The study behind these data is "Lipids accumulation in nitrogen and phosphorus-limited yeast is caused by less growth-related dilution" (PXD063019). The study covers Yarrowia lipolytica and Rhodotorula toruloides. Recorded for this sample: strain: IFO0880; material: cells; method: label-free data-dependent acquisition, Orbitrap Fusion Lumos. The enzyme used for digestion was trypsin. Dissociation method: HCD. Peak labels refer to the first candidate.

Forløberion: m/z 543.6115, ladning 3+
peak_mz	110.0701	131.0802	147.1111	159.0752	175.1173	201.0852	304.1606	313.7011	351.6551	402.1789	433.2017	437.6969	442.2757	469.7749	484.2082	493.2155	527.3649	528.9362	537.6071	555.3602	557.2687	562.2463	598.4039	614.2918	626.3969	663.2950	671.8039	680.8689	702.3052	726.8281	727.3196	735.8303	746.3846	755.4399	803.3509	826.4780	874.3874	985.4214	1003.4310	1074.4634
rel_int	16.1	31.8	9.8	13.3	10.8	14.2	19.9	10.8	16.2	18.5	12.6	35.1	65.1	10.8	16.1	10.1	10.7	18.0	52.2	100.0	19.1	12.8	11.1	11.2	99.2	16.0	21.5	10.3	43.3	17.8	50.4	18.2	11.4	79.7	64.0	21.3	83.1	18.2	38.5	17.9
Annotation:
int(TG-CO) 131.0802
int(TG) 159.0752
y1 175.1173
int(AE) 201.0852
y2 304.1606
b6^2 313.7011
y6^2 351.6551
y7^2 402.1789
y3 433.2017
y8^2 437.6969
b4 442.2757
y9-H2O^2 493.2155
a5 527.3649
p-H2O^3 537.6071
b5 555.3602
y4 562.2463
a6 598.4039
b6 626.3969
y6 702.3052
b7 755.4399
y7 803.3509
b8 826.4780
y8 874.3874
y9-H2O 985.4214
y9 1003.4310
y10 1074.4634
Proposed sequence: RATLLAEATGT(-h2o)EEER, 60%; RATLLAEAT(-h2o)GTEEER, 10%; something else, 30%
Precursor neutral mass: 1627.813 Da